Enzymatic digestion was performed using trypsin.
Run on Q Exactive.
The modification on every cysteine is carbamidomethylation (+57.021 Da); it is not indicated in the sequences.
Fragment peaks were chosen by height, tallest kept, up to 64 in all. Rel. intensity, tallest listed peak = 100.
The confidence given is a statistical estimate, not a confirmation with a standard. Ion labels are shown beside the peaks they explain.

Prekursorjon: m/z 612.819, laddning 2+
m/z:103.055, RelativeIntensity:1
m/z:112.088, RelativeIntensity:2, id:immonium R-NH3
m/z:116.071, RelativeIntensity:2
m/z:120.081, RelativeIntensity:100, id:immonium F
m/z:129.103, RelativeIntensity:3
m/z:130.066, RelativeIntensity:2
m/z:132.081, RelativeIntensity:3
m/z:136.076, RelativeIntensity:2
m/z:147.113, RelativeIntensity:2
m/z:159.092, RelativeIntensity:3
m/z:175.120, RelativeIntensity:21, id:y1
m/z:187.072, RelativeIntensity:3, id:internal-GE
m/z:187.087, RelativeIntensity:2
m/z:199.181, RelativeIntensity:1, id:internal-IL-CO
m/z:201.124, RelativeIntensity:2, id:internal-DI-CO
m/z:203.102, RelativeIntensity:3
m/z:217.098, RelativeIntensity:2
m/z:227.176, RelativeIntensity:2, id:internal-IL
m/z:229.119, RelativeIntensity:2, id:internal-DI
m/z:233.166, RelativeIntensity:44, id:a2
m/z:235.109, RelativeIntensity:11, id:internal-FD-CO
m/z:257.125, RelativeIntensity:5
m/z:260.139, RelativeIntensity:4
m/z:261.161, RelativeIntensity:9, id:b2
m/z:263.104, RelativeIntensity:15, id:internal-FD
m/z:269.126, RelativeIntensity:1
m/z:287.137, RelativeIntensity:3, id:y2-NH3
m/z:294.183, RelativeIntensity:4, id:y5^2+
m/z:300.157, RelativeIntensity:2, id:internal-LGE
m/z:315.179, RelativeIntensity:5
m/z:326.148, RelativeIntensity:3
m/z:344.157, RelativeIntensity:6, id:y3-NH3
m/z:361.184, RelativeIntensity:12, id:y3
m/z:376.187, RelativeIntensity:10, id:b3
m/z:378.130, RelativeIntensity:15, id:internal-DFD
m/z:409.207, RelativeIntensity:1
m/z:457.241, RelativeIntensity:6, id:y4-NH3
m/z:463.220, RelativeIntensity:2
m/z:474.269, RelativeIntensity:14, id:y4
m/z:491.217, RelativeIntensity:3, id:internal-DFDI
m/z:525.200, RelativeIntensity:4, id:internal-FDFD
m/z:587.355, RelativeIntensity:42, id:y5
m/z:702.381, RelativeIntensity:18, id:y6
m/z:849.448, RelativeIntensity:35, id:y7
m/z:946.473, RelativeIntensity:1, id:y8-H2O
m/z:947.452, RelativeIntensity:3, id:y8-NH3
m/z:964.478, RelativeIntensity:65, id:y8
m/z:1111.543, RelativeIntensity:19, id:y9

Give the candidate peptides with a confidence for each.
LFDFDILGER (99%)

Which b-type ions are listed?
b2 and b3.